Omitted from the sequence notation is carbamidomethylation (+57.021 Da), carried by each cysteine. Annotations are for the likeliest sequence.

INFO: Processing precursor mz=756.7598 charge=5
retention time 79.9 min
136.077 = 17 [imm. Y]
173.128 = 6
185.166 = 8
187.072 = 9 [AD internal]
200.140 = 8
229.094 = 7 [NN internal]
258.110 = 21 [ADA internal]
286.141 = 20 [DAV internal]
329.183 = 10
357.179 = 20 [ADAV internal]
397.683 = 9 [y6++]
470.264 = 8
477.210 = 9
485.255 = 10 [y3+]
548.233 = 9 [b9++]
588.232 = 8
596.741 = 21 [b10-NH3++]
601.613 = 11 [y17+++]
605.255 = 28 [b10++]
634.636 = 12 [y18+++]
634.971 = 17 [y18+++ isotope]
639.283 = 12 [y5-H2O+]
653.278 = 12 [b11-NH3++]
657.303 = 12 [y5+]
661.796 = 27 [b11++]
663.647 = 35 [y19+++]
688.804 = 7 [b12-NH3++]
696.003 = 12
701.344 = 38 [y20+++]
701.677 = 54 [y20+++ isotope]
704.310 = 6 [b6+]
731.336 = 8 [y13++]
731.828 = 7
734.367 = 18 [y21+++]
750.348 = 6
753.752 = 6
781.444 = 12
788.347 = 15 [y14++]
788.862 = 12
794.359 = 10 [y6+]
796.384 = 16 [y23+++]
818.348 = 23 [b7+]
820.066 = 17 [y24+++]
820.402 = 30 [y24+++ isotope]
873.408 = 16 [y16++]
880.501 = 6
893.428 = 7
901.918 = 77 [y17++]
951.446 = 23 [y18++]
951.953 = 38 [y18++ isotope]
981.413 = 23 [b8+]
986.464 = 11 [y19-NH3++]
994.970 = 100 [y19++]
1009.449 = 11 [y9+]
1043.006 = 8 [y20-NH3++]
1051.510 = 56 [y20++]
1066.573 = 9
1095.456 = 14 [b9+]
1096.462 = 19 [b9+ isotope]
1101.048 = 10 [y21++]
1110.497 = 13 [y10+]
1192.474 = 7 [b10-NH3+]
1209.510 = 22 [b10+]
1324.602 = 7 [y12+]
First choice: GM[+15.9949]VRDENYNNLADAVISVGGINHDVTSGAHGDYFR (confidence 0.99)
Mods: oxidation on M2; Formula: C160H243N49O56S; Calculated mass: 3778.7394 Da; Precursor mass error: +6.1 ppm; Intensity explained: 88%; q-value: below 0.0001; Precursor neutral mass: 3778.763 Da

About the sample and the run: enzyme=trypsin. Acquired on Orbitrap Fusion Lumos with HCD.